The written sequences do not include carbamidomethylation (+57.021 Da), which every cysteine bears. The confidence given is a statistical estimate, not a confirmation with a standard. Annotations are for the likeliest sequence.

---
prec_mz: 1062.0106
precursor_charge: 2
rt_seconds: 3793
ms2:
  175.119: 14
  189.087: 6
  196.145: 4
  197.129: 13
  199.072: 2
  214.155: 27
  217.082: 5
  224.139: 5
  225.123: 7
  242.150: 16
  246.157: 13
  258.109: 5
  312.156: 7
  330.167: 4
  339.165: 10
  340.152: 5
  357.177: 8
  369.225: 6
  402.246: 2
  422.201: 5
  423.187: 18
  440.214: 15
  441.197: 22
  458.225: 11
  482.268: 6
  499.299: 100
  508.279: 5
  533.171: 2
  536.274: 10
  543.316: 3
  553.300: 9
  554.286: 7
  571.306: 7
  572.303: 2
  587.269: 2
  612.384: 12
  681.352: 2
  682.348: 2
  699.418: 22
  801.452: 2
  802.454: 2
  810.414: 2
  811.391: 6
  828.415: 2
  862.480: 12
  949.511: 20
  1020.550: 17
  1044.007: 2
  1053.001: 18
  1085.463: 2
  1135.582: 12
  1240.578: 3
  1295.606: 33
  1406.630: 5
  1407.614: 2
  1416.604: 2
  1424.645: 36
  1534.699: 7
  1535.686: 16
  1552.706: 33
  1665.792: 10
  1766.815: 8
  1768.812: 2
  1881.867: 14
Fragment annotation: 175.119 (y1 +R), 246.157 (y2 +A), 402.246 (y4 +GV), 499.299 (y5 +P), 612.384 (y6 +L), 699.418 (y7 +S), 862.480 (y8 +Y), 949.511 (y9 +S), 1020.550 (y10 +A), 1135.582 (y11 +D), 1295.606 (y12 +C), 1424.645 (y13 +E), 1552.706 (y14 +Q), 1665.792 (y15 +L), 1881.867 (y17 +DT), 242.150 (b2 +QI), 357.177 (b3 +D), 458.225 (b4 +T), 571.306 (b5 +L), 828.415 (b7 +QE), 482.268 (y5-NH3), 1406.630 (y13-H2O), 1407.614 (y13-NH3), 1534.699 (y14-H2O), 1535.686 (y14-NH3), 224.139 (b2-H2O), 225.123 (b2-NH3), 339.165 (b3-H2O), 340.152 (b3-NH3), 440.214 (b4-H2O), 441.197 (b4-NH3), 553.300 (b5-H2O), 554.286 (b5-NH3), 681.352 (b6-H2O), 682.348 (b6-NH3), 811.391 (b7-NH3), 1085.463 (b9-H2O), 214.155 (a2), 543.316 (a5), 1053.001 (p-H2O²⁺), 189.087 (DT-CO internal), 199.072 (DT-H2O internal), 217.082 (DT internal), 258.109 (QE internal), 312.156 (IDT-H2O internal), 330.167 (IDT internal), 533.171 (QECD internal)
Rank 1: QIDTLQECDASYSLPGVAR
How sure: 99%
Not ruled out: none found
Monoisotopic mass: 2122.0001 Da | Measured neutral mass: 2122.007 Da | Order taken from the database: Q1-I2, G16-V17

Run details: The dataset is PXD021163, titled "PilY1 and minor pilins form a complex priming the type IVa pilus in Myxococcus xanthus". The origin of the sample is Myxococcus xanthus DK 1622. The sample: strain: DK1622 derivative. Proteolysis was carried out with trypsin. The mass spectrometer was Q Exactive.